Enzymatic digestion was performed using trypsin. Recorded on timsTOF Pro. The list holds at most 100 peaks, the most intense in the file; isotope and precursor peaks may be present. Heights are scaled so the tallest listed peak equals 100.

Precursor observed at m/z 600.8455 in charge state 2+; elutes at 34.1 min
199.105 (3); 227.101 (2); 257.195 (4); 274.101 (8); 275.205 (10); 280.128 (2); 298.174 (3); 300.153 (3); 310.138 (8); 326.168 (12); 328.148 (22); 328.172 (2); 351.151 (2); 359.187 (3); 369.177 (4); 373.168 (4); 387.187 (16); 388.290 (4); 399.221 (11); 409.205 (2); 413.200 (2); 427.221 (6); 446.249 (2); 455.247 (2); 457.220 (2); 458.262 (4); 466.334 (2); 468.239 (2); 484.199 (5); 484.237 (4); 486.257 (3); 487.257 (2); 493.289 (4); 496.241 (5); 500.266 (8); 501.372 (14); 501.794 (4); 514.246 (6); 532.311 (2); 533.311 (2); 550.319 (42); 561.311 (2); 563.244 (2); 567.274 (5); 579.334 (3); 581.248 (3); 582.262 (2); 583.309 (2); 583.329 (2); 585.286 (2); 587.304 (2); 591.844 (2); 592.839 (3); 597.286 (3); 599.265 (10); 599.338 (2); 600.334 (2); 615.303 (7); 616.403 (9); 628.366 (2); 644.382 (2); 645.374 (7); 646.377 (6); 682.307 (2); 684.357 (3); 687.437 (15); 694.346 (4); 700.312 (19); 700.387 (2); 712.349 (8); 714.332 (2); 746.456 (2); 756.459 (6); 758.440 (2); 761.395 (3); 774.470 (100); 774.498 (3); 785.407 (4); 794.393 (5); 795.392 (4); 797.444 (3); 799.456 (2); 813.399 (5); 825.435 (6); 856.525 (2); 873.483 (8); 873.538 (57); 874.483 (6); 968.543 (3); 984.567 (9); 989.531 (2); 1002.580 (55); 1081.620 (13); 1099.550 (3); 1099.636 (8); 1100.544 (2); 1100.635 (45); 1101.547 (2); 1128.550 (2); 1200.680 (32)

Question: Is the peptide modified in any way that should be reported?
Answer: Nope.

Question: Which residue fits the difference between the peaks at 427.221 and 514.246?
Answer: That is a gap of 87.025, so it matches serine (S) (residue mass 87.032).

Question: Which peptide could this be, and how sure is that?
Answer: TPEVSADLLKK
Probability correct: 99%
Not ruled out: none

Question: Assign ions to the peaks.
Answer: y_7 = 774.47, y_8 = 873.54, y_9 = 1002.58, y_10(2+) = 550.32, p = 1200.68, b_3 = 328.15, b_7 = 700.31, internal-EVSA = 387.19, y_6 = 687.44, y_4 = 501.37, y_10-H2O = 1081.62, internal-PEV = 326.17, a_4 = 399.22, internal-PEVSAD = 599.27, y_2 = 275.21, y_9-H2O = 984.57, y_5 = 616.40, internal-SAD = 274.10, y_10 = 1099.64, b_3-H2O = 310.14, b_4 = 427.22, b_5 = 514.25, y_7-H2O = 756.46, b_6-H2O = 567.27, b_8 = 813.40, b_5-H2O = 496.24, y_3 = 388.29, a_8 = 785.41, internal-VSAD = 373.17, y_9-NH3(2+) = 493.29, y_2-H2O = 257.20, y_9(2+) = 501.79, internal-PEVSA = 484.24, a_5 = 486.26, a_3 = 300.15, b_2 = 199.11, b_6 = 585.29, a_5 M+1 = 487.26, b_7-H2O = 682.31, p-H2O(2+) = 591.84, internal-PE = 227.10, y_8-NH3 = 856.53, b_4-H2O = 409.21, internal-PEVS = 413.20

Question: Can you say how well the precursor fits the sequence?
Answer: Taking 600.8454 as the calculated m/z, the error equals +0.2 ppm.